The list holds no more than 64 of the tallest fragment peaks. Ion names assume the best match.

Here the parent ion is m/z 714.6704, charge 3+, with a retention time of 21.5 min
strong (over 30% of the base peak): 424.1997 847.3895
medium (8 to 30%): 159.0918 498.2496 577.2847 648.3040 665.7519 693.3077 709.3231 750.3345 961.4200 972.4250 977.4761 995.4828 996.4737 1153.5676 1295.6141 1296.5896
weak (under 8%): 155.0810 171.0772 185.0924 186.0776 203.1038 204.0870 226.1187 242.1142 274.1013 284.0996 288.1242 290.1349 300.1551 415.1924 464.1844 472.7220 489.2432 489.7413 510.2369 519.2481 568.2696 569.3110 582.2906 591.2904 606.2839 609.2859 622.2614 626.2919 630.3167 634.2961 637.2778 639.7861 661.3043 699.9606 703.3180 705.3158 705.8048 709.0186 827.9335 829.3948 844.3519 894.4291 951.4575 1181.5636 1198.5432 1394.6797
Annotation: 519.2481 is y5, 606.2839 is y6, 693.3077 is y7, 750.3345 is y8, 847.3895 is y9, 424.1997 is y9 2+, 961.4200 is y10, 634.2961 is y19 3+, 155.0810 is b2, 242.1142 is b3, 894.4291 is b10, 995.4828 is b11, 498.2496 is b11 2+, 1181.5636 is b12, 591.2904 is b12 2+, 1295.6141 is b13, 648.3040 is b13 2+, 829.3948 is y9-H2O, 415.1924 is y9-H2O 2+, 977.4761 is b11-H2O, 489.2432 is b11-H2O 2+, 489.7413 is b11-NH3 2+, 582.2906 is b12-H2O 2+, 639.7861 is b13-NH3 2+, 1153.5676 is a12, 185.0924 is int(SP), 159.0918 is imm(W)
Matches:
* PGSPRPGSTGTWNPGSSERGSA - highly likely
Modifications: none | Explained intensity: 62% | Backbone bonds with an ion: 10 of 21 | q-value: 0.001 | Species: Homo sapiens | Precursor neutral mass: 2140.989 Da | Stretches of unproven order: P1-G2, P4-G10, E18-A22

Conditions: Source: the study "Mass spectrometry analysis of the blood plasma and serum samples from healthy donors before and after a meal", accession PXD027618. Material from Homo sapiens was analysed. Experimental condition: material: blood serum; clinical group: healthy; extract: endogenous peptides (below 10 kDa ultrafiltrate, C18 desalted). Digestion protocol: none (no protease). Spectra were acquired on Q Exactive HF.